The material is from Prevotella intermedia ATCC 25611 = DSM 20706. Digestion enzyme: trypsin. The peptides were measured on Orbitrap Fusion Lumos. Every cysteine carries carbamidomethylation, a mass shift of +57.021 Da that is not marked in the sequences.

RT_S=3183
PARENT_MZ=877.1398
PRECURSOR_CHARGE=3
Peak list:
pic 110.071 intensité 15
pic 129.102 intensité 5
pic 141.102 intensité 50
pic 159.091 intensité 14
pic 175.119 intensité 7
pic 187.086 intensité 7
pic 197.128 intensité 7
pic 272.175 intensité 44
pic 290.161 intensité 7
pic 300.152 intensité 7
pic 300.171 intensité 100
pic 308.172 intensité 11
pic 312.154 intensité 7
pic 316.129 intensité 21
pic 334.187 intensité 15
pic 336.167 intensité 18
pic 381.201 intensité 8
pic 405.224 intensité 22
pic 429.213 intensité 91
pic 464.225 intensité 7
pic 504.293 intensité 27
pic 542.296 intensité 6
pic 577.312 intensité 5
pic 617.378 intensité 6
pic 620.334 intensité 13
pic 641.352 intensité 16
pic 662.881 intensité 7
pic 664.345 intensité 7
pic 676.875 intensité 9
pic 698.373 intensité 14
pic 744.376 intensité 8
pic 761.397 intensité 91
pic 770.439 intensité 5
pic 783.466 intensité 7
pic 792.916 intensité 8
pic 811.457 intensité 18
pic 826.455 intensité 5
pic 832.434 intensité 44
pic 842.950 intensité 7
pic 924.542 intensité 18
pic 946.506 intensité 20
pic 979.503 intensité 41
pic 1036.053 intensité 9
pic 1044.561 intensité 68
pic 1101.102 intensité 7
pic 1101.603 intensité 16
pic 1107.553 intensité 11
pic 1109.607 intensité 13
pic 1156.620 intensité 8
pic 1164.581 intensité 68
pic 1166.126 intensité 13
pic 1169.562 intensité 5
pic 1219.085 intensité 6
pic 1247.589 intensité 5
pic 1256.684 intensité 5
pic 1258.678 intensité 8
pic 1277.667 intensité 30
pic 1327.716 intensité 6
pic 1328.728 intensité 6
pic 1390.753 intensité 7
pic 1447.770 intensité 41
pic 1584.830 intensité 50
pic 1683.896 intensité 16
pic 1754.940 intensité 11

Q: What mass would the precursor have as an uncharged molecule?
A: Evaluating 3 × (m/z − 1.00728) gives 2628.398 Da.

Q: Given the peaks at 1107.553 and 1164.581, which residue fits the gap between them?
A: Gap: 57.028 | Match: glycine (G) | Residue mass: 57.021

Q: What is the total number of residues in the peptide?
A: Residue count: 24.

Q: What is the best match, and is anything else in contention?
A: IWEIPVHAVHGLLGQFAPSLGMTR
Est. probability: 0.99
Not ruled out: none in contention

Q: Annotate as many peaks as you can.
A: 175.119 (y1), 464.225 (y4), 577.312 (y5), 664.345 (y6), 761.397 (y7), 381.201 (y7^2), 832.434 (y8), 979.503 (y9), 1107.553 (y10), 1164.581 (y11), 1277.667 (y12), 1390.753 (y13), 1447.770 (y14), 1584.830 (y15), 792.916 (y15^2), 1683.896 (y16), 1754.940 (y17), 1044.561 (y20^2), 1101.102 (y21^2), 300.171 (b2), 429.213 (b3), 542.296 (b4), 946.506 (b8), 620.334 (b11^2), 676.875 (b12^2), 744.376 (y7-NH3), 1036.053 (y20-NH3^2), 1156.620 (y22-H2O^2), 272.175 (a2), 197.128 (internal PV), 308.172 (internal VHA), 316.129 (internal WE), 334.187 (internal PVH), 405.224 (internal PVHA), 504.293 (internal PVHAV), 641.352 (internal PVHAVH), 110.071 (Imm-H), 159.091 (Imm-W), 1101.603 (y21^2 13C)

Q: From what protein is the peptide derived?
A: 4-alpha-glucanotransferase (CTM58_09695, A0A2M8TWR0), residues 545 to 568 (other genes whose proteins hold it: 12).

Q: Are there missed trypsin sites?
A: No, none.

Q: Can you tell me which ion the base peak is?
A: The peak at m/z 300.171 belongs to b2, i.e. the first 2 residues (IW), charge 1+.